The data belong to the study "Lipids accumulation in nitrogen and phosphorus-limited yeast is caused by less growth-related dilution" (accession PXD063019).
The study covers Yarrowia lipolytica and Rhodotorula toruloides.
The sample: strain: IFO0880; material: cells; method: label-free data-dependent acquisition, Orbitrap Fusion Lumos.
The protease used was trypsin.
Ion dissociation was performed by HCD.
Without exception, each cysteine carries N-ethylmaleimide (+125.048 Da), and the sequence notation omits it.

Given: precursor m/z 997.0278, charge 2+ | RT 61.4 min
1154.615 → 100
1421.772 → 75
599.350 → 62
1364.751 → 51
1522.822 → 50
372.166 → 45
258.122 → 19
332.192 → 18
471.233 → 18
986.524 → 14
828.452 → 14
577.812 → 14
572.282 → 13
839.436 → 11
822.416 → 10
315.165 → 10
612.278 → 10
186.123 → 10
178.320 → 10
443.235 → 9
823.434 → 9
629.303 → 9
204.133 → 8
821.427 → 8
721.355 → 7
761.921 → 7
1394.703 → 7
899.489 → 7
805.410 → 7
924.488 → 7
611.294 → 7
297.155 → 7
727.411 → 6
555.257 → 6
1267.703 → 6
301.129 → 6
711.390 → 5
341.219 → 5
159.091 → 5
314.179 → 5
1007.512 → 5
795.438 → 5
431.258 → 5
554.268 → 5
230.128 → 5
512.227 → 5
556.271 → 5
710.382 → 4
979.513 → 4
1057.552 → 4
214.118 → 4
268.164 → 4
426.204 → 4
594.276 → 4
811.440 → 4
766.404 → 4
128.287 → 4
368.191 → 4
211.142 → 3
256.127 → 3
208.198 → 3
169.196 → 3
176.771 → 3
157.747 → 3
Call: AWNVTGPLPASATQPAVQGK, 0.99
Elemental formula: C89H141N25O27; Bonds covered: 16 of 19; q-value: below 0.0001
Ions assigned:
imm(W)	159.091
y_2-H2O	186.123
y_2	204.133
int(PL)	211.142
int(NV)	214.118
a_2	230.128
int(TGP)	256.127
b_2	258.122
int(GPL)	268.164
int(QPA)	297.155
int(WN)	301.129
y_3-H2O	314.179
y_3-NH3	315.165
y_3	332.192
b_3	372.166
y_4	431.258
b_4	471.233
b_5-H2O	554.268
b_5-NH3	555.257
int(PASATQ)	556.271
b_5	572.282
y_12²⁺	577.812
y_6	599.350
b_6-H2O	611.294
b_6-NH3	612.278
b_6	629.303
y_7-NH3	710.382
y_15²⁺	711.390
y_7	727.411
y_16²⁺	761.921
y_17²⁺	811.440
b_8-H2O	821.427
b_8-NH3	822.416
y_8	828.452
b_8	839.436
y_9	899.489
y_10	986.524
y_11	1057.552
y_12	1154.615
y_13	1267.703
y_14	1364.751
b_14	1394.703
y_15	1421.772
y_16	1522.822